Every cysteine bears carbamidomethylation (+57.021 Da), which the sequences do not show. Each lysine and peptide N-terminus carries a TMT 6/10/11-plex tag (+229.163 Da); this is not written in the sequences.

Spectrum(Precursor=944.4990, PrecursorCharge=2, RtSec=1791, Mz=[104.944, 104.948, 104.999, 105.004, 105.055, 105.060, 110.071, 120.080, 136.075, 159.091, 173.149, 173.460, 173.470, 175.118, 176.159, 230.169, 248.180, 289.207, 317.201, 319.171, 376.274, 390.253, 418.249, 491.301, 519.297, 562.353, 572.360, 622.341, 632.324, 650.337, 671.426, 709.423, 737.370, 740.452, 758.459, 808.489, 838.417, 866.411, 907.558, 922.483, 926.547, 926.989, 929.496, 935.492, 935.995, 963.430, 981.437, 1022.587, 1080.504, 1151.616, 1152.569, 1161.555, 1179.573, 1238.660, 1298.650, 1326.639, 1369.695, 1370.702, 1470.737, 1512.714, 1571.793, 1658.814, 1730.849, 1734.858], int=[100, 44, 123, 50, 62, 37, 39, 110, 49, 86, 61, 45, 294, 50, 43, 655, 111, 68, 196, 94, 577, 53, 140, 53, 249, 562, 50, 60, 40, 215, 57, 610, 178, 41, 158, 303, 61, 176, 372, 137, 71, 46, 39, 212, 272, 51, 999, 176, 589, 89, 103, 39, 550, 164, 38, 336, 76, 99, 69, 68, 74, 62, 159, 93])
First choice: STTMSEDVVFWK
Assignment confidence: 99%
Chemical formula: C80[13C]8H136N16[15N]2O25S | Calculated mass: 1886.9854 Da | Precursor error: -1.0 ppm | Share of listed intensity explained: 80% | Protein: Clathrin heavy chain (CTHT_0072960, G0SHQ1) | Protein's organism: Chaetomium thermophilum | Neutral mass: 1886.983 Da
Annotated peaks: 376.274 y1 | 562.353 y2 | 709.423 y3 | 808.489 y4 | 907.558 y5 | 1022.587 y6 | 1151.616 y7 | 1238.660 y8 | 1369.695 y9 | 1470.737 y10 | 1571.793 y11 | 317.201 b1 | 418.249 b2 | 519.297 b3 | 650.337 b4 | 737.370 b5 | 866.411 b6 | 981.437 b7 | 1080.504 b8 | 1179.573 b9 | 1326.639 b10 | 1512.714 b11 | 632.324 b4-H2O | 963.430 b7-H2O | 1161.555 b9-H2O | 289.207 a1 | 390.253 a2 | 491.301 a3 | 622.341 a4 | 838.417 a6 | 1298.650 a10 | 935.492 precursor-H2O++ | 120.080 imm F | 159.091 imm W | 230.169 whole tag | 935.995 precursor-H2O++ isotope | 1370.702 y9 isotope

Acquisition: The sample derives from Thermochaetoides thermophila. The protease here was trypsin. Acquired on Q Exactive Plus with HCD.